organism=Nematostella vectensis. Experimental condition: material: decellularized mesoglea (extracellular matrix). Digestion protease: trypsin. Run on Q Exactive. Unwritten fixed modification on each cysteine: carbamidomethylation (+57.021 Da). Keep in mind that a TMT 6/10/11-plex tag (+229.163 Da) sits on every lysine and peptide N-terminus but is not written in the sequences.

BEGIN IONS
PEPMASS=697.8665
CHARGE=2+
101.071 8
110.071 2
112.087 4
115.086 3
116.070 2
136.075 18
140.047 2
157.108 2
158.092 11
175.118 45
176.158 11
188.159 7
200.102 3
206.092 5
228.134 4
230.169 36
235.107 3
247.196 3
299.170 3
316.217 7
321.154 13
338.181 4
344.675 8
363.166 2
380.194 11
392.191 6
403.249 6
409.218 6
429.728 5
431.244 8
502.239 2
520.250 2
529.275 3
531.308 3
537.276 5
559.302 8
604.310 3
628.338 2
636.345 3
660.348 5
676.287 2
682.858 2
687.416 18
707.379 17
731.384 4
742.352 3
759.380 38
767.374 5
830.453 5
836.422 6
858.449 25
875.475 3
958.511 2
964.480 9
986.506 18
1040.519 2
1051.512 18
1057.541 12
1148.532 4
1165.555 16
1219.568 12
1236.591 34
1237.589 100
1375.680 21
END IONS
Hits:
1. NSQEAVQAYR, very high
Modifications: only the fixed ones; Formula: C56[13C]4H96N17[15N]O20; Intensity explained: 56%; Cleavages seen: 9 of 9; Source protein: Death domain-containing protein (NEMVEDRAFT_v1g246634, A7SPQ9); Organism: Nematostella vectensis; Precursor neutral mass: 1393.718 Da; Residues whose order the peaks leave open: none
Ions assigned:
175.118,y1
338.181,y2
409.218,y3
537.276,y4
636.345,y5
707.379,y6
836.422,y7
964.480,y8
1051.512,y9
431.244,b2
559.302,b3
759.380,b5
858.449,b6
986.506,b7
1057.541,b8
157.108,y1-H2O
158.092,y1-NH3
321.154,y2-NH3
392.191,y3-NH3
520.250,y4-NH3
742.352,b5-NH3
1040.519,b8-NH3
316.217,a1
403.249,a2
531.308,a3
731.384,a5
830.453,a6
958.511,a7
200.102,int. QA
228.134,int. VQ
235.107,int. AY
299.170,int. AVQ
363.166,int. QAY
101.071,imm(Q)
112.087,imm(R-NH3)
136.075,imm(Y)
230.169,intact tag